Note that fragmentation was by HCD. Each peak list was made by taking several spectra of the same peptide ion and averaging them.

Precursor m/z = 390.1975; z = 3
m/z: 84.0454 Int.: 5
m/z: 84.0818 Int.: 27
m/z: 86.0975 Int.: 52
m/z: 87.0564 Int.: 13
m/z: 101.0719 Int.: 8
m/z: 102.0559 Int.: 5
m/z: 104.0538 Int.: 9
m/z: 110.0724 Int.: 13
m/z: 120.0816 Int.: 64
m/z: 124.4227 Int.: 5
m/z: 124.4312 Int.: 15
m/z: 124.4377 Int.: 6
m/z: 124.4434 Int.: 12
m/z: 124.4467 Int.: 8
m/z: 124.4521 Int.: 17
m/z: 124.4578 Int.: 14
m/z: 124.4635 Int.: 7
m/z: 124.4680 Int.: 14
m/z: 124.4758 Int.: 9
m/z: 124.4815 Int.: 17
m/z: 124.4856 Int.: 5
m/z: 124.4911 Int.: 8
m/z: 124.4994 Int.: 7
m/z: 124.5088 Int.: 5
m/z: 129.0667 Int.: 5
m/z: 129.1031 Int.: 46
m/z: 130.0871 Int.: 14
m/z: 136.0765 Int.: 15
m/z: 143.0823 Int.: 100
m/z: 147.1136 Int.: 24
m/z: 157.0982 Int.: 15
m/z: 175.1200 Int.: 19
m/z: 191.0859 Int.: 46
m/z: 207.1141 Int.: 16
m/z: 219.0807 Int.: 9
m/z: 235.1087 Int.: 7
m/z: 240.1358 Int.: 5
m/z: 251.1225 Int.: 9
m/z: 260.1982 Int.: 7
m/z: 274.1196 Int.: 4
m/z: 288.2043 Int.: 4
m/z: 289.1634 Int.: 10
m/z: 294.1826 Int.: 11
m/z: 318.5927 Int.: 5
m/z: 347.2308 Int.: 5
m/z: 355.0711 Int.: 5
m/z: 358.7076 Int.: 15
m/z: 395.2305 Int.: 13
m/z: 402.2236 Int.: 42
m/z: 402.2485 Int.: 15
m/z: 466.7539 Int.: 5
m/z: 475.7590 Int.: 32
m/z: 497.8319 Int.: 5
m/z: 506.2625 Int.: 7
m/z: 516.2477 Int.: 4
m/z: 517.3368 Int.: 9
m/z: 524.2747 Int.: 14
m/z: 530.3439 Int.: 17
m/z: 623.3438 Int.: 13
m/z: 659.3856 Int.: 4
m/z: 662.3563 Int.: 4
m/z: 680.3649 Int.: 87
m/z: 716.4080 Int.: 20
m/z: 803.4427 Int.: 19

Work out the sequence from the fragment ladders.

Precursor record: m/z 390.1975 | charge 3+ | neutral mass 1167.571 Da.

Stepping through the y ions from the C-terminus, beginning from water plus a proton (19.018):
y1 175.1200: +156.1022 = R
y2 289.1634: +114.0434 = N
y3 402.2485: +113.0851 = L/I
y4 530.3439: +128.0954 = K
y5 659.3856: +129.0417 = E
y6 716.4080: +57.0224 = G
y7 803.4427: +87.0347 = S
From the last y ion up to MH+: 365.14 = an unresolved gap

That gives [365.14 Da]SGEKLNR; these steps do not settle the rest. Leu and Ile weigh the same, so both are written L.

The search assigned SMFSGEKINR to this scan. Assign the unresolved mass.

365.14 Da is SMF, whose residues add up to 365.141.
The whole peptide comes to 1167.571 Da, against 1167.571 measured.

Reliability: very strong
Explained peaks:
* 84.0454 = imm(E-H2O)
* 84.0818 = imm(K-NH3)
* 86.0975 = imm(L/I)
* 87.0564 = imm(N)
* 102.0559 = imm(E)
* 104.0538 = imm(M)
* 120.0816 = imm(F)
* 175.1200 = y(1)
* 191.0859 = a(2)
* 219.0807 = b(2)
* 289.1634 = y(2)
* 358.7076 = y(6)++
* 402.2236 = y(7)++
* 402.2485 = y(3)
* 466.7539 = y(8)-H2O++
* 475.7590 = y(8)++
* 530.3439 = y(4)
* 659.3856 = y(5)
* 716.4080 = y(6)
* 803.4427 = y(7)